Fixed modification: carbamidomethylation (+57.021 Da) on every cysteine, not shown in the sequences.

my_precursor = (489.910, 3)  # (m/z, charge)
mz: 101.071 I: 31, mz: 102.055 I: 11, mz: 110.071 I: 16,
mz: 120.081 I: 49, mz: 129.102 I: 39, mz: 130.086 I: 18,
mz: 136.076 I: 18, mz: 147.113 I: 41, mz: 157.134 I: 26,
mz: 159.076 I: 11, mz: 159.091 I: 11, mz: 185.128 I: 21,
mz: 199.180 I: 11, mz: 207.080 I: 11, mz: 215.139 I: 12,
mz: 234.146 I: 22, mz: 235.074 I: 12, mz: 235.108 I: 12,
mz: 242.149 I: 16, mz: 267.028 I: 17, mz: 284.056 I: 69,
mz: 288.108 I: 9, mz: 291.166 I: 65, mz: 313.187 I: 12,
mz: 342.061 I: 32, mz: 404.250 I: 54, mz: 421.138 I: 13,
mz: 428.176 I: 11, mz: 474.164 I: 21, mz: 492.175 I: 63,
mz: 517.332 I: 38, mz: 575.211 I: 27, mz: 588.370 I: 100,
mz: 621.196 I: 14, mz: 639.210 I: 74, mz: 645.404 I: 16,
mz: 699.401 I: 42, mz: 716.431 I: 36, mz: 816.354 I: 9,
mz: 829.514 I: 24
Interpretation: M(ox)SADAM(ox)LQALLGSK (55%); or M(ox)SADSMLQALLGSK (40%)
Labelled peaks for the first candidate: y6 at 588.370; b6 at 639.210; y3 at 291.166; b5 at 492.175; y4 at 404.250; y7-NH3 at 699.401; y1 at 147.113; y1-H2O at 129.102; y5 at 517.332; y7 at 716.431; immonium Q at 101.071; b6-CH4SO at 575.211; int(AL-CO) at 157.134; y8 at 829.514; y2 at 234.146; b5-H2O at 474.164; int(AL) at 185.128; y1-NH3 at 130.086; int(LQ) at 242.149; b6-H2O at 621.196; b4 at 421.138; b2 at 235.074; int(LQA) at 313.187; a2 at 207.080; b5-CH4SO at 428.176; int(SA) at 159.076; b8-CH4SO at 816.354

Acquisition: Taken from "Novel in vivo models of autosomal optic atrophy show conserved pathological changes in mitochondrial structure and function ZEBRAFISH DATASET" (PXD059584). Species: Danio rerio. 25 larval heads lysed in LYSE buffer with beads and sonication; iST kit (PreOmics) digestion; C18 nano-LC (Ultimate 3000 RSLCnano) on Q Exactive, HCD; MaxQuant label-free quantification. Sample details: material: larval heads. Digest: trypsin. Recorded on Q Exactive. Peaks come from MaxQuant's processed lists, in which most multiply charged fragments are given as 1+.